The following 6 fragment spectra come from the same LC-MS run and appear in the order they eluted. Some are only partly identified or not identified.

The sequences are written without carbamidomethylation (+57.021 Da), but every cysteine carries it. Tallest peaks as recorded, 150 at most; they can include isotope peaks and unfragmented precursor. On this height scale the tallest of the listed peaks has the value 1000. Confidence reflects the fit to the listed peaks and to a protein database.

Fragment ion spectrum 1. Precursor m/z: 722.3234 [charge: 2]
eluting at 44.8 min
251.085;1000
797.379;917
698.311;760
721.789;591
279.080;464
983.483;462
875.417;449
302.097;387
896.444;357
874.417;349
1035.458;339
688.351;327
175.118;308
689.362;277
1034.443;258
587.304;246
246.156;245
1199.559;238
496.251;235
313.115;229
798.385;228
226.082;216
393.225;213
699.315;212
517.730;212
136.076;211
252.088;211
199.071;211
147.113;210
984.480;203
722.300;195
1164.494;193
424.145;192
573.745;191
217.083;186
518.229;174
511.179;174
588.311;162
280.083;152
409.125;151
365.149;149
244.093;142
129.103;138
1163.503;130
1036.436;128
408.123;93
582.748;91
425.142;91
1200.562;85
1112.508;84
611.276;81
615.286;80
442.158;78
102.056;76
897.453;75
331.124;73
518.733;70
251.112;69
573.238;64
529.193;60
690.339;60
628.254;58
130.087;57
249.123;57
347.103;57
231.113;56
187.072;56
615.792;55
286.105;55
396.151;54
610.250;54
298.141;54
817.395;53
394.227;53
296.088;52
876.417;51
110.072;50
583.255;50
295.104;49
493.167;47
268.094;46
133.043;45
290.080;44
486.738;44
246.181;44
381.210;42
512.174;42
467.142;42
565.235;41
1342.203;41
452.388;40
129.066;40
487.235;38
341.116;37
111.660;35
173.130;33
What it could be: {"ENSESVVSDYSAR with an M+1 precursor": "99%"}
Theoretical neutral mass: 1441.6321 Da | Precursor neutral mass: 1442.632 Da (M+1 peak)
Annotation: 102.056 (a1); 136.076 (immonium Y); 175.118 (y1); 226.082 (b2-H2O); 244.093 (b2); 246.156 (y2); 313.115 (b3-H2O); 331.124 (b3); 442.158 (b4-H2O); 496.251 (y4); 529.193 (b5-H2O); 611.276 (y5); 628.254 (b6-H2O); 698.311 (y6); 699.315 (y6 isotope); 797.379 (y7); 798.385 (y7 isotope); 896.444 (y8); 897.453 (y8 isotope); 983.483 (y9); 984.480 (y9 isotope); 1112.508 (y10); 1199.559 (y11); 1200.562 (y11 isotope)

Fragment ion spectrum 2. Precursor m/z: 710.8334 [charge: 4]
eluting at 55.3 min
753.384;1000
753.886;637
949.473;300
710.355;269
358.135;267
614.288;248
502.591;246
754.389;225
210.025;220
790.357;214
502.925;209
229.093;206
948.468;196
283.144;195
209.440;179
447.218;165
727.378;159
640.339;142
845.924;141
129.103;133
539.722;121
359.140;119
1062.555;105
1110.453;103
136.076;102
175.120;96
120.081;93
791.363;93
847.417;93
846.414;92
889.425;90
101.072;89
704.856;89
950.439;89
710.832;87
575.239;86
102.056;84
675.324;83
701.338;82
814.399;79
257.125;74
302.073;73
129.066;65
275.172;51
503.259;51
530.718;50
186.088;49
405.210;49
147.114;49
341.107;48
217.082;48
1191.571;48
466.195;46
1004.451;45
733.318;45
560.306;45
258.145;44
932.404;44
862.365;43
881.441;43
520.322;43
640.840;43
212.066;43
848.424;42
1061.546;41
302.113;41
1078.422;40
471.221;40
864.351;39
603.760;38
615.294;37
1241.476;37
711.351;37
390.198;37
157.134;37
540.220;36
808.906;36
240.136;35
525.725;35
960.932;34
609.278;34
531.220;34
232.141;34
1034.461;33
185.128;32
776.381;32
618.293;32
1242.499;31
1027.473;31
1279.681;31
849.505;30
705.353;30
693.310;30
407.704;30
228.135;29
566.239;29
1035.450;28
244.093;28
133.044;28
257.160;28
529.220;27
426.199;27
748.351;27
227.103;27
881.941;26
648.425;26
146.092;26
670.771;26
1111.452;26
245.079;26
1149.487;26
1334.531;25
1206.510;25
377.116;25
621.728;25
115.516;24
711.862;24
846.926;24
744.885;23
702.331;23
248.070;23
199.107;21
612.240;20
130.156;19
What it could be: {"CSEKIDESEAGQPENSTEAEKFVVR with an M+1 precursor": "99%"}
Theoretical neutral mass: 2838.2978 Da | Precursor neutral mass: 2839.304 Da (M+1 peak)
Annotation: 101.072 (immonium Q); 102.056 (immonium E); 120.081 (immonium F); 133.044 (a1); 175.120 (y1); 248.070 (b2); 257.125 (internal AGQ); 257.160 (y2-NH3); 377.116 (b3); 466.195 (b8-H2O 2+); 502.591 (y13 3+); 502.925 (y13 3+ isotope); 503.259 (y13 3+ 2nd isotope); 520.322 (y4); 530.718 (b9-H2O 2+); 531.220 (b9-H2O 2+ isotope); 539.722 (b9 2+); 540.220 (b9 2+ isotope); 566.239 (b10-H2O 2+); 575.239 (b10 2+); 603.760 (b11 2+); 618.293 (b5); 640.339 (y11 2+); 640.840 (y11 2+ isotope); 648.425 (y5); 704.856 (y12 2+); 705.353 (y12 2+ isotope); 733.318 (b6); 744.885 (y13-NH3 2+); 753.384 (y13 2+); 753.886 (y13 2+ isotope); 754.389 (y13 2+ 2nd isotope); 808.906 (y14-NH3 2+); 845.924 (y15 2+); 862.365 (b7); 881.441 (y16 2+); 881.941 (y16 2+ isotope); 1061.546 (y9-NH3); 1062.555 (y9-NH3 isotope); 1078.422 (b9); 1149.487 (b10); 1206.510 (b11); 1279.681 (y11); 1334.531 (b12)

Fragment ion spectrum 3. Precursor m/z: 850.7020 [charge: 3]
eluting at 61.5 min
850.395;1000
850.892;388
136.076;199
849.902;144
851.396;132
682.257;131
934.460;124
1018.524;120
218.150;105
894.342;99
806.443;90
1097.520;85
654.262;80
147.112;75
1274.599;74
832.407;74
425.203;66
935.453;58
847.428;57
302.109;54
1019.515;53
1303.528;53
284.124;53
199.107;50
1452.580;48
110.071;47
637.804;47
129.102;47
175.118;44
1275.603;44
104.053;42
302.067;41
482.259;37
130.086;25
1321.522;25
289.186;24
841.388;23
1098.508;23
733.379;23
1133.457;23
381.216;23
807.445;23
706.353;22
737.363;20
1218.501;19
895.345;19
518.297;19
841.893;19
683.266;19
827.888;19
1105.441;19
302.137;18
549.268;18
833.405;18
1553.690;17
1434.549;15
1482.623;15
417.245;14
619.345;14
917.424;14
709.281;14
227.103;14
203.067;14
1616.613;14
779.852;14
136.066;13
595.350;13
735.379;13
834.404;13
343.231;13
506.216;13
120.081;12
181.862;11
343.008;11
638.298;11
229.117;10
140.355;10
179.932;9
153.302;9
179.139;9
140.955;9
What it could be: {"DSVLYDHGMDSTMYSNNTTQAAK with an M+1 precursor": "99%"}
Theoretical neutral mass: 2548.0846 Da | Precursor neutral mass: 2549.084 Da (M+1 peak)
Annotation: 104.053 (immonium M); 110.071 (immonium H); 129.102 (y1-H2O); 130.086 (y1-NH3); 136.076 (immonium Y); 147.112 (y1); 203.067 (b2); 218.150 (y2); 284.124 (b3-H2O); 289.186 (y3); 302.137 (b3); 417.245 (y4); 518.297 (y5); 549.268 (y10 2+); 619.345 (y6); 733.379 (y7); 847.428 (y8); 917.424 (y9-NH3); 934.460 (y9); 1097.520 (y10); 1133.457 (b10); 1303.528 (b12-H2O); 1321.522 (b12); 1434.549 (b13-H2O); 1452.580 (b13)

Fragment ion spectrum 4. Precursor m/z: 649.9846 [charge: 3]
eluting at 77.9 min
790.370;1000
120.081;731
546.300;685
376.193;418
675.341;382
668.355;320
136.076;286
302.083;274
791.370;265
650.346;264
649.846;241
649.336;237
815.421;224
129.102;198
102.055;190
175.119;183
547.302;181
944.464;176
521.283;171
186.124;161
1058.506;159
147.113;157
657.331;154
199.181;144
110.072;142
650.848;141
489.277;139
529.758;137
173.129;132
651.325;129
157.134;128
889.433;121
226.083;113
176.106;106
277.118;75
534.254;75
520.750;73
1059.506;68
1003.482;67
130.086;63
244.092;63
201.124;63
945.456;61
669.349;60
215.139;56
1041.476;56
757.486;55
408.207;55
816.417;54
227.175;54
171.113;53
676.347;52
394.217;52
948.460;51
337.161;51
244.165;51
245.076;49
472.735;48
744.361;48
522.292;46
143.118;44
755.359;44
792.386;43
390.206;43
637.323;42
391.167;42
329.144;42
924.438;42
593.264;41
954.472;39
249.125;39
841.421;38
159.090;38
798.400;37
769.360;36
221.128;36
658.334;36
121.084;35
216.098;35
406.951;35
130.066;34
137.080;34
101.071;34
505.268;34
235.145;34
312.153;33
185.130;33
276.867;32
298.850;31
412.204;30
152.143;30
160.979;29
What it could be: {"QAHALFFENVDEGISNR with an M+1 precursor": "99%"}
Theoretical neutral mass: 1945.9282 Da | Precursor neutral mass: 1946.932 Da (M+1 peak)
Annotation: 101.071 (a1); 102.055 (immonium E); 110.072 (immonium H); 120.081 (immonium F); 121.084 (immonium F isotope); 143.118 (internal GI-CO); 157.134 (internal AL-CO); 171.113 (internal GI); 173.129 (internal IS-CO); 175.119 (y1); 185.130 (internal AL); 201.124 (internal IS); 216.098 (internal EN-CO); 226.083 (internal EN-H2O); 244.092 (internal EN); 245.076 (internal DE); 249.125 (internal FE-CO); 277.118 (internal FE); 329.144 (internal NVD); 337.161 (b3); 376.193 (y3); 472.735 (b8 2+); 489.277 (y4); 520.750 (b9-H2O 2+); 521.283 (b5); 529.758 (b9 2+); 546.300 (y5); 547.302 (y5 isotope); 657.331 (y6-H2O); 658.334 (y6-H2O isotope); 668.355 (b6); 675.341 (y6); 676.347 (y6 isotope); 790.370 (y7); 791.370 (y7 isotope); 798.400 (b7-NH3); 815.421 (b7); 816.417 (b7 isotope); 889.433 (y8); 944.464 (b8); 1003.482 (y9); 1041.476 (b9-NH3); 1058.506 (b9); 1059.506 (b9 isotope)

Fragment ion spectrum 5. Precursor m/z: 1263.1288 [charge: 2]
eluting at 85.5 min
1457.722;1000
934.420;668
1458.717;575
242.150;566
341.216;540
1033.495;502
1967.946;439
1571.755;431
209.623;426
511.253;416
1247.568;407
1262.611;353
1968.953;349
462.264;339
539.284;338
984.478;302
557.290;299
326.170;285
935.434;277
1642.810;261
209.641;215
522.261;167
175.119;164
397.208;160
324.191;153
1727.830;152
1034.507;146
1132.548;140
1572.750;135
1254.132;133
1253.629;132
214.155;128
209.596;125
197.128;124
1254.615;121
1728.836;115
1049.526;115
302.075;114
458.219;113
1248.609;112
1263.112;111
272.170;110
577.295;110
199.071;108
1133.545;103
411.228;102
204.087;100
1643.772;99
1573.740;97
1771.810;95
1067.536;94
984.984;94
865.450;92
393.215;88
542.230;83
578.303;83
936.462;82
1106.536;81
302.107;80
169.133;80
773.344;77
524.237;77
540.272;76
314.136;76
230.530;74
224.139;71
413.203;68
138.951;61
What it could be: {"QLVSEPVEANPIDVVNNEDSSIR with an M+1 precursor": "99%"}
Theoretical neutral mass: 2523.2453 Da | Precursor neutral mass: 2524.243 Da (M+1 peak)
Annotation: 169.133 (internal PV-CO); 175.119 (y1); 197.128 (internal PV); 214.155 (a2); 224.139 (b2-H2O); 242.150 (b2); 314.136 (internal SEP); 324.191 (b3-NH3); 326.170 (internal EPV); 341.216 (b3); 397.208 (internal PVEA); 411.228 (b4-NH3); 413.203 (internal VSEP); 462.264 (y4); 511.253 (internal PVEAN); 539.284 (b5-H2O); 540.272 (b5-NH3); 557.290 (b5); 577.295 (y5); 578.303 (y5 isotope); 934.420 (y8); 936.462 (b9-NH3); 984.478 (y18 2+); 984.984 (y18 2+ isotope); 1033.495 (y9); 1049.526 (b10-H2O); 1067.536 (b10); 1132.548 (y10); 1133.545 (y10 isotope); 1247.568 (y11); 1253.629 (parent-H2O 2+); 1254.132 (parent-H2O 2+ isotope); 1457.722 (y13); 1458.717 (y13 isotope); 1571.755 (y14); 1572.750 (y14 isotope); 1573.740 (y14 2nd isotope); 1642.810 (y15); 1771.810 (y16); 1967.946 (y18); 1968.953 (y18 isotope)

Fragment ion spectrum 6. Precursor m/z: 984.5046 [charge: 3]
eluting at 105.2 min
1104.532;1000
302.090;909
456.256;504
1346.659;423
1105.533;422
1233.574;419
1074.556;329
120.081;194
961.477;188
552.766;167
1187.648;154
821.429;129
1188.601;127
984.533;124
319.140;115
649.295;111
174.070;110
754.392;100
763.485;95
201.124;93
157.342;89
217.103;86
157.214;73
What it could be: {"EVPHADQLAIIFNGVIEPGETYTPPSR with an M+1 precursor": "80%", "EVPHADQLAIIFN[+0.9840]GVIEPGETYTPPSR": "10%"}
Either deamidation, or the instrument picked a heavier isotope.
Precursor neutral mass: 2950.492 Da (M+1 peak)
Annotation, taking the likeliest candidate: 120.081 (immonium F); 201.124 (a2); 319.140 (internal FNG); 456.256 (y4); 552.766 (y10 2+); 649.295 (b6); 961.477 (b9); 1074.556 (b10); 1104.532 (y10); 1105.533 (y10 isotope); 1187.648 (b11); 1188.601 (b22-H2O 2+); 1233.574 (y11); 1346.659 (y12)

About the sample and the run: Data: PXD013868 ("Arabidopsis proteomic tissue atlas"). The sample comes from Arabidopsis thaliana. The sample: strain: Columbia-0; genotype: wild type. Digestion was done with trypsin. These are HCD spectra acquired on Q Exactive HF.